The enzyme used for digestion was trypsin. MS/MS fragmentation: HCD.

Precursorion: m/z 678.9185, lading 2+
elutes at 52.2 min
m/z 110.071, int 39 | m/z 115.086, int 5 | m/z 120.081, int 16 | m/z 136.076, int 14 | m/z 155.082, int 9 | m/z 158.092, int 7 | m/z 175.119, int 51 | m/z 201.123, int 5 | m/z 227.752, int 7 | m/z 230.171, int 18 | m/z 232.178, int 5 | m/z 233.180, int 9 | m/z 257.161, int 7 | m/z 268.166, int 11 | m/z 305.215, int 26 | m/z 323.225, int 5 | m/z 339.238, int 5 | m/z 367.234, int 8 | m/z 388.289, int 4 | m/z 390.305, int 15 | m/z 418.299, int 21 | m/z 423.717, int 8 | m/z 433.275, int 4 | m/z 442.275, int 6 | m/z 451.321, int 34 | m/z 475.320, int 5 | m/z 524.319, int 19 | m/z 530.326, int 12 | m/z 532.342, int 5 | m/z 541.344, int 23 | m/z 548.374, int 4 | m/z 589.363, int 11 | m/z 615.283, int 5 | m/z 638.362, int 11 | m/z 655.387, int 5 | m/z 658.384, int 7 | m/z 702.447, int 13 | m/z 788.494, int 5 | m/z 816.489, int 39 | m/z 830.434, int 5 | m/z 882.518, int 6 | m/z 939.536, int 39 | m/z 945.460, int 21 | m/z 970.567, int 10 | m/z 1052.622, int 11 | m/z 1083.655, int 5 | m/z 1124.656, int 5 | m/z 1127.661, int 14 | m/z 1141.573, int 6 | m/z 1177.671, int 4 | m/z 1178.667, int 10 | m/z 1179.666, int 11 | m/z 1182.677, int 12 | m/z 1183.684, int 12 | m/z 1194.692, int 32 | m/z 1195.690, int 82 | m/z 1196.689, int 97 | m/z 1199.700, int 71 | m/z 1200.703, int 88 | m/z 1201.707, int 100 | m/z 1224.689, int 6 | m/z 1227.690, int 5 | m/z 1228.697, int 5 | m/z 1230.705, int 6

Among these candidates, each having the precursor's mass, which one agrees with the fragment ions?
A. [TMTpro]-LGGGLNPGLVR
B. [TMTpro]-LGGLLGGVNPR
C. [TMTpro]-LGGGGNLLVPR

A fits best. Number of matched b and y ions: 13 for A, 6 for B and 7 for C.

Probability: 99%
Fragment ions: y1 (175.119); y5 (541.344); y6 (655.387); y9 (882.518); y10 (939.536); b1 (418.299); b2 (475.320); b3 (532.342); b4 (589.363); b5 (702.447); b6 (816.489); b8 (970.567); b9 (1083.655); y1-NH3 (158.092); y2-NH3 (257.161); y5-NH3 (524.319); y6-NH3 (638.362); a1 (390.305); a6 (788.494); int. PGL (268.166); int. PGLV (367.234); intact tag (305.215)